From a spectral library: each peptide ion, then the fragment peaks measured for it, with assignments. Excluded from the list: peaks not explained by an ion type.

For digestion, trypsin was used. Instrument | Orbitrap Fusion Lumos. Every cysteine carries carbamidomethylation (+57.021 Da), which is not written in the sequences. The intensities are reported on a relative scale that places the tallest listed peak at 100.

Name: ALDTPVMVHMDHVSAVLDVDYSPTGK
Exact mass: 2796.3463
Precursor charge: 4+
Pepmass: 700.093
           M/Z  rel. int. [%]            Ion
       110.071              9          imm H
       136.075             17          imm Y
       157.133            100             a2
       169.133             11      int PV-CO
       185.128             33             b2
       187.107             14         y2-NH3
       189.087             13      int DT-CO
       197.128             14         int PV
       204.134             14             y2
       215.102              6         int DV
       217.081             14         int DT
       229.117              9         int LD
       251.102             11         int YS
       258.144              7        int VSA
       279.097              6         int DY
       300.156             16             b3
       305.183              8             y3
       328.167              7        int PVM
       384.222             14         y4-H2O
       401.202             12             b4
       402.234             86             y4
       489.266             48             y5
       652.325             63             y6
       749.340              8         y7-H2O
       767.357             92             y7
       802.884             12          b15++
       866.422             33             y8
       963.443              7         y9-H2O
       981.449             56             y9
      1094.530             38            y10
      1193.605             11            y11
      1351.678             11            y13
      1515.701             17        b14-H2O
      1586.740             25        b15-H2O
      1703.818             14            b16
      1931.928             12            b18
Chance of being right: 0.99

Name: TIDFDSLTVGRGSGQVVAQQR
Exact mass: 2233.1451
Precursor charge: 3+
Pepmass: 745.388
           M/Z  rel. int. [%]            Ion
       101.071              2          imm Q
       120.081              2          imm F
       175.119              2             y1
       187.144             40             a2
       215.139              7             b2
       228.134              1         int QV
       235.107              2      int DF-CO
       263.102              2         int DF
       286.149              1         y2-NH3
       330.165              7             b3
       378.128              1        int DFD
       465.161              1       int DFDS
       601.341              3             y5
       700.406              1             y6
       885.488              1             y8
      1029.542              3            y10
      1442.778             19            y14
      1555.862             10            y15
      1625.868              2        y16-NH3
      1642.894             34            y16
      1739.906              3        y17-H2O
      1757.921             26            y17
      1886.983              2        y18-H2O
      1904.987             31            y18
      2001.997             11        y19-H2O
      2020.015            100            y19
      2133.100              1            y20
Chance of being right: 0.99